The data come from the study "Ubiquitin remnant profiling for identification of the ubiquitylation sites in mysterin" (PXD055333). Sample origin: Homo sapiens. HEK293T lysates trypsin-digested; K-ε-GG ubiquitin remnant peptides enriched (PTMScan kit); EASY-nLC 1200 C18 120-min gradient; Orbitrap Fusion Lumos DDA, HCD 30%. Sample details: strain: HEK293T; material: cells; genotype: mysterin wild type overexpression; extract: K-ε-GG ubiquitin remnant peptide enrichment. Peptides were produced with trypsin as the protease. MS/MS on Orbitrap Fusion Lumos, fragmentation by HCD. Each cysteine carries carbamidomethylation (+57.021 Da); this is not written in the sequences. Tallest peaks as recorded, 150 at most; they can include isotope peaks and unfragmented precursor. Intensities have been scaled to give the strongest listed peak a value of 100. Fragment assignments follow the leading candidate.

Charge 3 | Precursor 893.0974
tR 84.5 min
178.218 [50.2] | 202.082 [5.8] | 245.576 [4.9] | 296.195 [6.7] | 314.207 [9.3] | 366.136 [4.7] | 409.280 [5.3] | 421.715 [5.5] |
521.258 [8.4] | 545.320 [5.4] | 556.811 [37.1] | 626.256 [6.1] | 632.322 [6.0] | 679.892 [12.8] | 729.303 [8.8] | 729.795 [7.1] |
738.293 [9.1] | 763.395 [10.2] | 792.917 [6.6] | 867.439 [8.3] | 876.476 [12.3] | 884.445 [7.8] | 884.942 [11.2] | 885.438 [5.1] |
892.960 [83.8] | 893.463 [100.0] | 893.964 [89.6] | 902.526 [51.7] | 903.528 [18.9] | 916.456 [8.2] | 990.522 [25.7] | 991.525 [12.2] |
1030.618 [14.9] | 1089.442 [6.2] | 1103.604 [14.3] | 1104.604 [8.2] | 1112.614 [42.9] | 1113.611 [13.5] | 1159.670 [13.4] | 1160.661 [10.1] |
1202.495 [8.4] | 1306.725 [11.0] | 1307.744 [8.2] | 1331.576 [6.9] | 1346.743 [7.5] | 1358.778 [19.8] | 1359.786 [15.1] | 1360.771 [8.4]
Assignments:
990.522 → y8+
1103.604 → y9+
876.476 → y7+
991.525 → y8+ 13C
763.395 → y6+
729.303 → b13-H2O++
521.258 → y5+
1202.495 → b10+
1104.604 → y9+ 13C
916.456 → y16-NH3++
1346.743 → y12+
729.795 → b13-NH3++
1331.576 → b11+
1089.442 → b9+
Peptide matches:
1. EGNDLYHEMIESGVINLK(gg)DATSK	90%
Mods: a diglycine remnant of ubiquitin on K18
Elemental formula: C113H181N31O42S
Share of listed intensity explained: 17%
Cleavages seen: 8 of 22
Protein: ATP synthase F(1) complex subunit beta, mitochondrial (ATP5F1B, P06576)
Position in protein: 242-264